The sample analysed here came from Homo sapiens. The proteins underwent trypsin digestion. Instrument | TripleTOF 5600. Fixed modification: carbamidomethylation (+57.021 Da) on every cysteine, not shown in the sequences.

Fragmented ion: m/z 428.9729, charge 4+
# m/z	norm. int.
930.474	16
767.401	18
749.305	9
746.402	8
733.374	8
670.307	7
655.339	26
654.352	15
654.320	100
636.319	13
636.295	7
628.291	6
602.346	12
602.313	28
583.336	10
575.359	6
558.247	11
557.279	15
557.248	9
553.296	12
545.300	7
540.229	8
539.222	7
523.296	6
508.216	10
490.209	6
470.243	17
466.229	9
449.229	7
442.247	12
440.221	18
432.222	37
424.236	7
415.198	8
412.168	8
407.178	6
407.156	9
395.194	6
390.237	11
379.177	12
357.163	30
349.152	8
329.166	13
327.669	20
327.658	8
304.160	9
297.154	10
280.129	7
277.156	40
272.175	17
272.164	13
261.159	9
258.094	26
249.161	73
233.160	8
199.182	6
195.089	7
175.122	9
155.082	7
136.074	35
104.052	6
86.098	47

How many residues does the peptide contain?
It has 15 residues.

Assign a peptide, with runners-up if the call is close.
EAPCVLIYIPDGHTK
Match confidence: firm

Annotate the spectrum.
[(442.25, "y4"), (557.28, "y5"), (654.32, "y6"), (327.67, "y6++"), (767.40, "y7"), (930.47, "y8"), (557.25, "b5"), (733.37, "b13++"), (424.24, "y4-H2O"), (636.32, "y6-H2O"), (280.13, "b3-H2O"), (539.22, "b5-H2O"), (357.16, "int PCV"), (583.34, "int PCVLI"), (746.40, "int PCVLIY"), (86.10, "imm L/I"), (136.07, "imm Y")]

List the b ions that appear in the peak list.
b5 and b13.

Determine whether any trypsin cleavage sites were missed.
None were missed.

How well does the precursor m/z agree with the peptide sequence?
A theoretical m/z of 428.9724 puts the error at +1.3 ppm.

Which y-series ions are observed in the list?
y4, y5, y6, y7 and y8.